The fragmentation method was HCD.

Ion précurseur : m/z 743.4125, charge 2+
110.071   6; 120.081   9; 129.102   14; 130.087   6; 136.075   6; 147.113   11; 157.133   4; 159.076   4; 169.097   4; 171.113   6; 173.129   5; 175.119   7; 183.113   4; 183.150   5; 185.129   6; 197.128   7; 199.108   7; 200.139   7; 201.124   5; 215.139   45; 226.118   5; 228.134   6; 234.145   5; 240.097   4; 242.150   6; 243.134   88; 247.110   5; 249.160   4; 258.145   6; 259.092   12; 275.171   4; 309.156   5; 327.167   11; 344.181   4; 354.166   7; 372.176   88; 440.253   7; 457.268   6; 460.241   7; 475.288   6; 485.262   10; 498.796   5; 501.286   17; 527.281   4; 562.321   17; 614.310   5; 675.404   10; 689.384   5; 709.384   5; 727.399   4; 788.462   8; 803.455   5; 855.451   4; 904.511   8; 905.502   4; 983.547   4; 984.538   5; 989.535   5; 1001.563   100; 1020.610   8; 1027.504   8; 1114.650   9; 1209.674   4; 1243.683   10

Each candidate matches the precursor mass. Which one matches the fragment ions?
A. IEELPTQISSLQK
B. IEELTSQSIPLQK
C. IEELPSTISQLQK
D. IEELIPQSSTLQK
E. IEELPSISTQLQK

Final answer: A, IEELPTQISSLQK. Counting the matched b and y ions gives 14 for A, 9 for B, 10 for C, 9 for D and 10 for E.

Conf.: very strong
Marked peaks: y1-H2O (129.102), y1-NH3 (130.087), y1 (147.113), int(PT-CO) (171.113), int(IS-CO) (173.129), int(IS-H2O) (183.113), int(PT) (199.108), int(IS) (201.124), a2 (215.139), int(QI) (242.150), b2 (243.134), y2-NH3 (258.145), int(EE) (259.092), y2 (275.171), int(PTQ-H2O) (309.156), int(PTQ) (327.167), a3 (344.181), b3-H2O (354.166), b3 (372.176), int(LPTQ) (440.253), a4 (457.268), y4 (475.288), b4 (485.262), y9^2+ (501.286), int(PTQIS) (527.281), y5 (562.321), int(PTQISS) (614.310), y6 (675.404), y7 (803.455), y8 (904.511), y9-H2O (983.547), y9-NH3 (984.538), y9 (1001.563), y10 (1114.650), y11 (1243.683)